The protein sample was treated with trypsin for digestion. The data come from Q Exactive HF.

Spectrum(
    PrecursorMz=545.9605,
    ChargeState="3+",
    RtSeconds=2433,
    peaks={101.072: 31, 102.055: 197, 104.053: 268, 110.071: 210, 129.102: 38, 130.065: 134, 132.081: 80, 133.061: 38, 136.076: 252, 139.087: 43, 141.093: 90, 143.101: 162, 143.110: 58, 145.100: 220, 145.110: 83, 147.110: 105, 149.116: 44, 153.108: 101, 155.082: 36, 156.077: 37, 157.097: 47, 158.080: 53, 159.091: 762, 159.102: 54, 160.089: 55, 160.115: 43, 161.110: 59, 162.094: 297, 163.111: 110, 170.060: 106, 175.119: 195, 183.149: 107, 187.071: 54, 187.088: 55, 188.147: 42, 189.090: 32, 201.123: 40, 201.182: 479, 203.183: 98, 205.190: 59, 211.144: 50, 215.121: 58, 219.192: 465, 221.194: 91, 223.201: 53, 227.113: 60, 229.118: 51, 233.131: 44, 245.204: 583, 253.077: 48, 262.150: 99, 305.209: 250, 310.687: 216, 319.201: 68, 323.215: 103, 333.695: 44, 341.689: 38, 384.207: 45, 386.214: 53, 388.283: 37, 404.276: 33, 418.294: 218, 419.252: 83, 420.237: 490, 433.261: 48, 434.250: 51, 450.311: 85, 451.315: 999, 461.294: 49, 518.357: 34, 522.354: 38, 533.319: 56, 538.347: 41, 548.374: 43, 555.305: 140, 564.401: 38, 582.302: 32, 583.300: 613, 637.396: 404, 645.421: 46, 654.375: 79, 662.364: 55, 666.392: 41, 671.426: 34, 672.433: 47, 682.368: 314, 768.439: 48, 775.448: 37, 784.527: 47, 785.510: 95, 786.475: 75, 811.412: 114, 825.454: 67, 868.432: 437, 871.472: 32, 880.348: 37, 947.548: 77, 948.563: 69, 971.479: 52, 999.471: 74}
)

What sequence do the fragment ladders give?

Precursor: m/z 545.9605; charge: 3+; neutral mass: 1634.860 Da.

In the y series, reading runs from the C-terminus and begins at water plus a proton (19.018):
y1 451.315: +432.297 = K(+304.21)
y2 637.396: +186.081 = W
y3 768.439: +131.043 = M
y4 825.454: +57.015 = G
The gap from the last y ion to the whole peptide (MH+) is 810.41, which corresponds to an unread stretch

From a start of one proton (1.007), the b ions read from the N-terminal end:
b1 420.237: +419.230 = D with the terminal +304.21
b2 583.300: +163.063 = Y
b3 682.368: +99.068 = V
b4 811.412: +129.044 = E
b5 868.432: +57.020 = G
b6 999.471: +131.039 = M
The last b ion falls 618.39 short of MH+ minus water, which corresponds to possibly K(+304.21) + W (order not shown)

(+304.21)-DYVEGMWK(+304.21) is the matched peptide, and its calculated mass is 1634.859 Da.

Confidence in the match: 99%
Fragment ions:
imm E	102.055
imm M	104.053
imm Y	136.076
imm W	159.091
internal-EG	187.071
internal-VE-28	201.123
internal-VE	229.118
intact tag	305.209
y2-17^2	310.687
y2^2	319.201
b1	420.237
y1	451.315
a2	555.305
b2	583.300
y2	637.396
a3	654.375
b3	682.368
y3	768.439
b4	811.412
y4	825.454
b5	868.432
a6	971.479
b6	999.471